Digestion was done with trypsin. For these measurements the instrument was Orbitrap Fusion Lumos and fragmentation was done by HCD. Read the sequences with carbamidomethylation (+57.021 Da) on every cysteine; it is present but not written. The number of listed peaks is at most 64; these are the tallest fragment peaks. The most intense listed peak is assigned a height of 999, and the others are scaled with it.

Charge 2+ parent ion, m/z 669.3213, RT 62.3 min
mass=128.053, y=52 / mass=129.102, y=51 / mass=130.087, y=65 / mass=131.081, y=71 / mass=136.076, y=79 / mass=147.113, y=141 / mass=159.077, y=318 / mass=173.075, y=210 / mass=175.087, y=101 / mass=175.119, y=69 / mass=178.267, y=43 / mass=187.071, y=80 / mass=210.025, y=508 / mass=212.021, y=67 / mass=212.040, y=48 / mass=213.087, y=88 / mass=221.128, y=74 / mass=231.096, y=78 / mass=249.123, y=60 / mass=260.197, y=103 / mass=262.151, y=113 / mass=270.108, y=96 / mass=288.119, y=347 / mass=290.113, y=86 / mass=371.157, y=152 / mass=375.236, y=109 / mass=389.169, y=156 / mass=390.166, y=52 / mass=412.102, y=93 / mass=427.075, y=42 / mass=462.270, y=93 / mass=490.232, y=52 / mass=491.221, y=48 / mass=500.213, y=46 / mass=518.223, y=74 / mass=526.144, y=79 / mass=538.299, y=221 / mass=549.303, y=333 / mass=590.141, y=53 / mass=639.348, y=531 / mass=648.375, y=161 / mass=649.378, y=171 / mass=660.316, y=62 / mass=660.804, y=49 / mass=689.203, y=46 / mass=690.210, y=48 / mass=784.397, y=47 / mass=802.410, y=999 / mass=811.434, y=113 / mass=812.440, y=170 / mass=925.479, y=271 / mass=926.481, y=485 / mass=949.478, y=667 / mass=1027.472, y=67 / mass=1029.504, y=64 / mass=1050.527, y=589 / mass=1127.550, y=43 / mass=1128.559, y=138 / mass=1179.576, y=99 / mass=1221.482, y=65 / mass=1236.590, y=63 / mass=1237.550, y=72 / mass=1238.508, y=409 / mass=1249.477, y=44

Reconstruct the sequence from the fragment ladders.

The precursor, m/z 669.3213 with charge state 2+, has neutral mass 1336.628 Da.

y series | from C-terminus | start H2O + H+ (19.018):
y1 175.119: +156.101 = R
y2 262.151: +87.032 = S
y3 375.236: +113.085 = L/I
y4 538.299: +163.063 = Y
y5 639.348: +101.049 = T
y6 802.410: +163.062 = Y
y7 949.478: +147.068 = F
y8 1050.527: +101.049 = T
y9 1179.576: +129.049 = E
y10 1236.590: +57.014 = G
The last y ion falls 101.05 short of MH+, which corresponds to T

The b-ion series, read from the N-terminus, with a start of 1.007 (one proton):
b2 159.077: +158.070 = a gap (could be A + S, or G + T, in either order)
b3 288.119: +129.042 = E
b4 389.169: +101.050 = T

The matched sequence, TGETFYTYLSR, has a theoretical mass of 1336.630 Da. Note that the steps do not separate L from I.

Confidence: firm
Labelled peaks:
| m/z | ion |
|---|---|
| 175.119 | y1 |
| 262.151 | y2 |
| 375.236 | y3 |
| 538.299 | y4 |
| 639.348 | y5 |
| 802.410 | y6 |
| 949.478 | y7 |
| 1050.527 | y8 |
| 1179.576 | y9 |
| 1236.590 | y10 |
| 159.077 | b2 |
| 288.119 | b3 |
| 389.169 | b4 |
| 784.397 | y6-H2O |
| 270.108 | b3-H2O |
| 371.157 | b4-H2O |
| 518.223 | b5-H2O |
| 131.081 | a2 |
| 660.316 | prec-H2O 2+ |
| 660.804 | prec-NH3 2+ |
| 187.071 | int(GE) |
| 213.087 | int(ET-H2O) |
| 221.128 | int(TF-CO) |
| 231.096 | int(ET) |
| 249.123 | int(TF) |
| 136.076 | imm Y |